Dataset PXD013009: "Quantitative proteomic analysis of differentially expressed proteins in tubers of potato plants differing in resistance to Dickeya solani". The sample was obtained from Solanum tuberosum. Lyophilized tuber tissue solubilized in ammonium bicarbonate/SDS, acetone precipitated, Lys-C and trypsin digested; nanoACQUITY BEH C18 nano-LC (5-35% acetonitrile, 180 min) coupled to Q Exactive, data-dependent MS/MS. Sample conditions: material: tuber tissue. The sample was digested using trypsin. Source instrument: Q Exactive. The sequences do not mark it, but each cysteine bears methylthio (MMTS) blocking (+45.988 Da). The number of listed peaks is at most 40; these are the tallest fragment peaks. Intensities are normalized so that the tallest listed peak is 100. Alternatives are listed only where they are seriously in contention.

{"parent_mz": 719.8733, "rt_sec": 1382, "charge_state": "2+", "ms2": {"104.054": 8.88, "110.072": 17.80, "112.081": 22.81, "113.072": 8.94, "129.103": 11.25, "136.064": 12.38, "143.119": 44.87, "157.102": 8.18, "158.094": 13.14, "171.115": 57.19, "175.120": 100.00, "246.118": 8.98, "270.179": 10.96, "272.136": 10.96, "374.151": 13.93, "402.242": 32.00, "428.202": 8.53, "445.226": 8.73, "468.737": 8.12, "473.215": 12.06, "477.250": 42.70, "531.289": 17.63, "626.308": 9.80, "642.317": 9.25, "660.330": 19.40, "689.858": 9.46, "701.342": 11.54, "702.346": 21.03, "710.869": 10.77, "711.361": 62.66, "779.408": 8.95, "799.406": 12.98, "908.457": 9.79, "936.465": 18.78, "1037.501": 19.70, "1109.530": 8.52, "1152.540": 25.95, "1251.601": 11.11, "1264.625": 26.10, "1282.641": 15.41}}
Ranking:
- AVVSEHREELNR: 99%
Molecular formula: C59H99N21O21; Intensity explained: 76%; Backbone bonds with an ion: 7 of 11; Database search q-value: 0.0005; Organism: Solanum tuberosum; Measured neutral mass: 1437.732 Da; Order taken from the database: A1-V2, S4-E5, H6-R7, L10-N11
Peak annotations: 110.072: Imm-H, 143.119: a2, 158.094: y1-NH3, 171.115: b2, 175.120: y1, 270.179: b3, 272.136: y2-NH3, 402.242: y3, 468.737: y7-NH3²⁺, 477.250: y7²⁺, 531.289: y4, 626.308: y10-NH3²⁺, 642.317: y5-H2O, 660.330: y5, 710.869: precursor-H2O²⁺, 711.361: precursor-NH3²⁺, 779.408: b7, 799.406: y6-NH3, 908.457: b8, 936.465: y7-NH3, 1037.501: b9, 1152.540: y9-NH3, 1251.601: y10-NH3, 1264.625: b11